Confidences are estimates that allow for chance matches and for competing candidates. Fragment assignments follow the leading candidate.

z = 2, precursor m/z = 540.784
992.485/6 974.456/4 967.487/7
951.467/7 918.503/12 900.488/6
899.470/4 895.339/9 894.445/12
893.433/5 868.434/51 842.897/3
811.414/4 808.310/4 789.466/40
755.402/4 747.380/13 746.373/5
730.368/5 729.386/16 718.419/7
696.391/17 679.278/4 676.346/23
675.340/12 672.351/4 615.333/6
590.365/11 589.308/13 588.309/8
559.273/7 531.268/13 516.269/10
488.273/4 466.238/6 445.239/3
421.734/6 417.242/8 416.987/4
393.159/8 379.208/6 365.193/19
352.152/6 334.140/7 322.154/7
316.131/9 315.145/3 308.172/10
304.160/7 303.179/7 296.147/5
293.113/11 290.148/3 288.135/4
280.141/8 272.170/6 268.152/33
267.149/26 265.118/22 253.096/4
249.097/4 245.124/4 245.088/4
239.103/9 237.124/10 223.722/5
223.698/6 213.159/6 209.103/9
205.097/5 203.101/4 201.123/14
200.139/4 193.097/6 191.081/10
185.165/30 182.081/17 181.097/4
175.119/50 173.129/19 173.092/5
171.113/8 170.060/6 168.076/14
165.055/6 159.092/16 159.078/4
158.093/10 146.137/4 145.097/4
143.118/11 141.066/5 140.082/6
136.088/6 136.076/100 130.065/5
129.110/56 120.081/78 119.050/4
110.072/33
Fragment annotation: 136.076 imm Y, 110.072 imm H, 365.193 b7(2+), 182.081 y1, 143.118 a2, 308.172 b3, 516.269 b5, 239.103 y2, 171.113 b2, 992.485 y9-17, 379.208 b4, 615.333 b6, 421.734 b8(2+), 893.433 y8-17, 488.273 a5
Peptide call: AVHAHVNLGY, probability 90%
Mods: none
Theoretical neutral mass: 1079.5512 Da
Bond coverage: 8 of 9
Taxon: Homo sapiens
Precursor neutral mass: 1079.553 Da
Residues the ladder does not order: A1-V2

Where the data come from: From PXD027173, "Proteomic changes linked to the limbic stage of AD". Biological source: Homo sapiens. Experimental condition: material: brain tissue, entorhinal cortex; clinical group: Alzheimer's disease (Braak stage III-IV); extract: NAS-d3 chemical acetylation, unenriched peptides (global proteome and acetylome). Enzymatic digestion was performed using trypsin. Note that the data were acquired on Q Exactive HF with HCD fragmentation.